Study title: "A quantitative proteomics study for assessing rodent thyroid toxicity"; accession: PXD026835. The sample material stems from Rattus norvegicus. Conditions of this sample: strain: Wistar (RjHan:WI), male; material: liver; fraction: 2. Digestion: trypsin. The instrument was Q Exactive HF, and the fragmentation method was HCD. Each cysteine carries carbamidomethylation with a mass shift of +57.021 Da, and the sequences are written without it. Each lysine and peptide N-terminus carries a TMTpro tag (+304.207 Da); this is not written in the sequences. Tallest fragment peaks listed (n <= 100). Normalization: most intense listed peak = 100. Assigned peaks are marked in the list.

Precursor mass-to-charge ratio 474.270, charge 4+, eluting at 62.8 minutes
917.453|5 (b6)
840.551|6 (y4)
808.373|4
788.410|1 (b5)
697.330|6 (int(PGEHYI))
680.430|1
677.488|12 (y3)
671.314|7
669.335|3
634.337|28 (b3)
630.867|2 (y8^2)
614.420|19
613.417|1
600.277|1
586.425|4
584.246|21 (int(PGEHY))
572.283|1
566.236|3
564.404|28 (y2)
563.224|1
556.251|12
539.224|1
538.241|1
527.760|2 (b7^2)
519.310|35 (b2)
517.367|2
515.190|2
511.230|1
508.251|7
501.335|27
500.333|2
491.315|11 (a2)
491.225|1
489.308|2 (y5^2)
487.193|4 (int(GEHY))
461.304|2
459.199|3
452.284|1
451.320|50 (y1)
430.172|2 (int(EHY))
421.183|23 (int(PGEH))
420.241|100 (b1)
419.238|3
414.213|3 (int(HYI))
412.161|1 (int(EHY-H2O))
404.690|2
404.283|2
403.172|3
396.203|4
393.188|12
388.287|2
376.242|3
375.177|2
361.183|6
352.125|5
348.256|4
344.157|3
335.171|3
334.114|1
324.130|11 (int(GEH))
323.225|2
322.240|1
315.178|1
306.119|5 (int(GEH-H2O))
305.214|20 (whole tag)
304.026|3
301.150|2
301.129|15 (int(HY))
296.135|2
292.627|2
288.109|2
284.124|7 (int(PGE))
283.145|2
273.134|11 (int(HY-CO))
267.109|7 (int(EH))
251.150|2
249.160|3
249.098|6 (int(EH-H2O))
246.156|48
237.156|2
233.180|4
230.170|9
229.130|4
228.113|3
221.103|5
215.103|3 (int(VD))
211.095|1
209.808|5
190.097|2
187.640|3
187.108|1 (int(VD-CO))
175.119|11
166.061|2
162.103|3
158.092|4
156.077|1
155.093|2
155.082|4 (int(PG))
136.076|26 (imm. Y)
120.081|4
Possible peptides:
* DVDPGEHYIIK | near certain, 99%
Mods: only the fixed ones; Elemental formula: C74[13C]14H138N16[15N]4O25; Monoisotopic mass: 1893.0493 Da; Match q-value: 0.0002; Protein: Arginase-1 (Arg1, P07824); Organism: Rattus norvegicus; Order not shown by the fragments: P4-G5